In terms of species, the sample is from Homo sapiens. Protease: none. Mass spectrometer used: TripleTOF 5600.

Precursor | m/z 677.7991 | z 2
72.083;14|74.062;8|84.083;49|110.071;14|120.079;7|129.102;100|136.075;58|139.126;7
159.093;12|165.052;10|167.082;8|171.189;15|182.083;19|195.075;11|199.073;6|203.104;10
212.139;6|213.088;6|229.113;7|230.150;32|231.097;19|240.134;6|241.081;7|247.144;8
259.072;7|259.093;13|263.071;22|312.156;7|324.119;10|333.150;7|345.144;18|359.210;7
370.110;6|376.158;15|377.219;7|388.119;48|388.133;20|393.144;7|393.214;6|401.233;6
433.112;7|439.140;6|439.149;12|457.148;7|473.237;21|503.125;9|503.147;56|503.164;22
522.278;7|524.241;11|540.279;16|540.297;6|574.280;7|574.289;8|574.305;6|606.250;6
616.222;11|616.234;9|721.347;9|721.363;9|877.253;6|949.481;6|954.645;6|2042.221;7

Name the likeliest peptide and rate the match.
EEM[Oxidation]DLFTKYY (99%)

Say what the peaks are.
ion	m/z
imm. Y	136.075
b4-H2O+	503.147
b3-H2O+	388.119
y3+	473.237
y1+	182.083
a2+	231.097
y2+	345.144
internal-M[Oxidation]DL	376.158
b2+	259.093
b5-H2O+	616.234
y5+	721.363
y4+	574.289
b2-H2O+	241.081
imm. F	120.079
internal-FTK	377.219
internal-FTK-H2O	359.210
y7+	949.481
internal-TKY	393.214

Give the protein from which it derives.
Serine/threonine-protein phosphatase 2A regulatory subunit B'' subunit gamma (PPP2R3C, Q969Q6), residues 30 to 39.

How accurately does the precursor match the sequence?
The m/z calculates to 677.7972, so the error is +2.8 ppm.

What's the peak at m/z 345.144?
The peak at m/z 345.144 comes from y2+, that is, the last 2 residues (YY), charge 1+.

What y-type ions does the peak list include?
y1, y2, y3, y4, y5 and y7.